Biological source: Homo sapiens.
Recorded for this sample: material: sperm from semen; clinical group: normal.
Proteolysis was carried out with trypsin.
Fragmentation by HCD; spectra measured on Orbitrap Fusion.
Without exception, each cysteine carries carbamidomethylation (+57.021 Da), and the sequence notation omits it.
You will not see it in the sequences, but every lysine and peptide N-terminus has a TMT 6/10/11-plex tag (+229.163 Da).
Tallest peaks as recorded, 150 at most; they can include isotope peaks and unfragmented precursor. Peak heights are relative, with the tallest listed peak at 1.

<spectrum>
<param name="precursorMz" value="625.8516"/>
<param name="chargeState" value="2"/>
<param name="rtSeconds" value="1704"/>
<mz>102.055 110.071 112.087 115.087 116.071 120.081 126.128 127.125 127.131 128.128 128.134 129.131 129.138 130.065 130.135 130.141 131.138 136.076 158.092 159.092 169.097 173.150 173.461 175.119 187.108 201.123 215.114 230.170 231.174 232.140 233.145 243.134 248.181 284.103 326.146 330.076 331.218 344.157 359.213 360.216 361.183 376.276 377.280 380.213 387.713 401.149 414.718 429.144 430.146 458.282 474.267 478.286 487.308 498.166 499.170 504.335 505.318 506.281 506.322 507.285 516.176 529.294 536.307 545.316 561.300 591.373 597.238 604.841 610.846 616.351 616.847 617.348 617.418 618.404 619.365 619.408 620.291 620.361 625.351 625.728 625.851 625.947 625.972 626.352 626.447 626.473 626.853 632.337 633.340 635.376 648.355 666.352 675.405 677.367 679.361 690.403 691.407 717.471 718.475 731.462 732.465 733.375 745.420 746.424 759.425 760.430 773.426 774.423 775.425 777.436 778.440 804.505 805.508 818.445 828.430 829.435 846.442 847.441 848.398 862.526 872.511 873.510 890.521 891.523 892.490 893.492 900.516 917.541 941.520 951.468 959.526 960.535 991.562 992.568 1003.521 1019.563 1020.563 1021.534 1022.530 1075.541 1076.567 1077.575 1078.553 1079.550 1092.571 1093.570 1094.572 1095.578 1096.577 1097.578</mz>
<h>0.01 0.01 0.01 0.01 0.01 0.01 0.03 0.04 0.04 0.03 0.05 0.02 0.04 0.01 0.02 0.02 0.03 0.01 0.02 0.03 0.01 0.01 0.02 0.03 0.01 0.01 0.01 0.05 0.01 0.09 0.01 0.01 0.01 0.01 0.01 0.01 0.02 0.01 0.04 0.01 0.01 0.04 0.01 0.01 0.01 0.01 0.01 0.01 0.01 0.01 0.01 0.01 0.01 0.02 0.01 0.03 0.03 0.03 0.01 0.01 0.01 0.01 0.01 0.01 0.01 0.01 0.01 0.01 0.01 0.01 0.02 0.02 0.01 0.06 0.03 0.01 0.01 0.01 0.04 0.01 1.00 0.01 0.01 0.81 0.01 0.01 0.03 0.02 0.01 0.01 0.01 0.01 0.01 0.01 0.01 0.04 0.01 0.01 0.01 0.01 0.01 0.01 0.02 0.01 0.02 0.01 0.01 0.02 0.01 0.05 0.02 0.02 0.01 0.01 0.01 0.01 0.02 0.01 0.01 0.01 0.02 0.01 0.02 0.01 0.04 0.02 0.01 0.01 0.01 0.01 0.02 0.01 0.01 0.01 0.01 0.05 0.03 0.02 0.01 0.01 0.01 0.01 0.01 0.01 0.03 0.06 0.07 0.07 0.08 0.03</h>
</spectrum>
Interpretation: EFLASLEGR
How sure: 99%
Mods: only the fixed ones; Theoretical neutral mass: 1249.6869 Da; Bond coverage: 8 of 8; From protein: Outer dynein arm-docking complex subunit 3 (ODAD3, A5D8V7); Observed mass: 1249.689 Da
Peak identities:
ion	m/z
y1	175.119
y2	232.140
y3	361.183
y4	474.267
y5	561.300
y6	632.337
y7	745.420
y8	892.490
b1	359.213
b2	506.281
b3	619.365
b4	690.403
b5	777.436
b6	890.521
b7	1019.563
y1-NH3	158.092
y2-NH3	215.114
y3-NH3	344.157
b5-H2O	759.425
b6-H2O	872.511
a1	331.218
a2	478.286
a3	591.373
a6	862.526
a7	991.562
p-H2O²⁺	616.847
p²⁺	625.851
Imm-E	102.055
Imm-R-NH3	112.087
Imm-F	120.081
intact tag	230.170
reporter	126.128
reporter	127.125
reporter	127.131
reporter	128.128
reporter	128.134
reporter	129.131
reporter	129.138
reporter	130.135
reporter	130.141
reporter	131.138
intact tag isotope	231.174
y2 isotope	233.145
b1 isotope	360.216
b2 isotope	507.285
p-H2O²⁺ isotope	617.348
p²⁺ isotope	626.352
p²⁺ 2nd isotope	626.853
y6 isotope	633.340
b4 isotope	691.407
y7 isotope	746.424
b5-H2O isotope	760.430
b5 isotope	778.440
b6-H2O isotope	873.510
b6 isotope	891.523
y8 isotope	893.492
a7 isotope	992.568
b7 isotope	1020.563